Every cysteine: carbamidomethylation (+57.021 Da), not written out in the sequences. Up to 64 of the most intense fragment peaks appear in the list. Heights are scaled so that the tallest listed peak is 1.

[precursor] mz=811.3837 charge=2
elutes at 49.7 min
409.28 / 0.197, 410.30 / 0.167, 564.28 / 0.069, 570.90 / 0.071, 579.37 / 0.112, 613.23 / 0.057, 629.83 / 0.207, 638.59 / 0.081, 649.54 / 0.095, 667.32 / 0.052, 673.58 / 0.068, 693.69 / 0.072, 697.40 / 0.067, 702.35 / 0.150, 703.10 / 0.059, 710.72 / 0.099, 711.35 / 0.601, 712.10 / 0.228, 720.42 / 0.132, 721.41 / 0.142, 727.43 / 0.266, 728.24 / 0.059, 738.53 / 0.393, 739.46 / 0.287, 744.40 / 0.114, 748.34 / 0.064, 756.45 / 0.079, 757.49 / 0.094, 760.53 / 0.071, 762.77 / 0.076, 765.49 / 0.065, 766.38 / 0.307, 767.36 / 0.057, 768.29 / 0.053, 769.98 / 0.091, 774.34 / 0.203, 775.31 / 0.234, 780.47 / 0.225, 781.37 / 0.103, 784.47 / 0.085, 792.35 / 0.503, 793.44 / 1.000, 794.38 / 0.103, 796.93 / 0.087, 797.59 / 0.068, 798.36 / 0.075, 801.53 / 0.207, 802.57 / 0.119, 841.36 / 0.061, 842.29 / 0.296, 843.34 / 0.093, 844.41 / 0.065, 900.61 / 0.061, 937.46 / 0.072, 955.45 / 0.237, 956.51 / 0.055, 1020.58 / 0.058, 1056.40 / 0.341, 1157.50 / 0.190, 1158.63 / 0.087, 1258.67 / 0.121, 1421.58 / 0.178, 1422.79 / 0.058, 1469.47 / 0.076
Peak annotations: y(4) (564.28) | y(5) +Y (727.43) | y(6) +D (842.29) | y(7) +L (955.45) | y(8) +T (1056.40) | y(9) +T (1157.50) | y(9)^2 (579.37) | y(10) +T (1258.67) | y(10)^2 (629.83) | y(11) +Y (1421.58) | y(11)^2 (711.35) | b(6) (667.32) | b(7) +L (780.47) | b(12) (1469.47) | y(7)-18 (937.46) | y(5) M+1 (728.24) | b(7) M+1 (781.37) | y(6) M+1 (843.34) | y(7) M+1 (956.51) | y(9) M+1 (1158.63)
Best hit: TVYTTTLDYNCHK(+6)
Posterior probability: 99%
Not ruled out: nothing close
PTMs: a heavy SILAC label on K13; Chemical formula: C64[13C]6H106N18O24S; Precursor mass error: -1.3 ppm; Cleavages seen: 9 of 12; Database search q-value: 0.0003; Protein match: Refilin-B (Rflnb, Q5SVD0); Residues: 178-190

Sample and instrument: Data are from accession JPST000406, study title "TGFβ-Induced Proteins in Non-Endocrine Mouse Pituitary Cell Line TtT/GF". The sample was sourced from Mus musculus. Sample details: strain: TtT/GF; material: cultured cells; silac mix: vehicle (light) and TGFβ (heavy); fraction: fraction 15. Proteolytic enzyme: trypsin. For these measurements the instrument was LTQ Orbitrap. Low-resolution MS/MS; allow 0.5 m/z on fragment masses.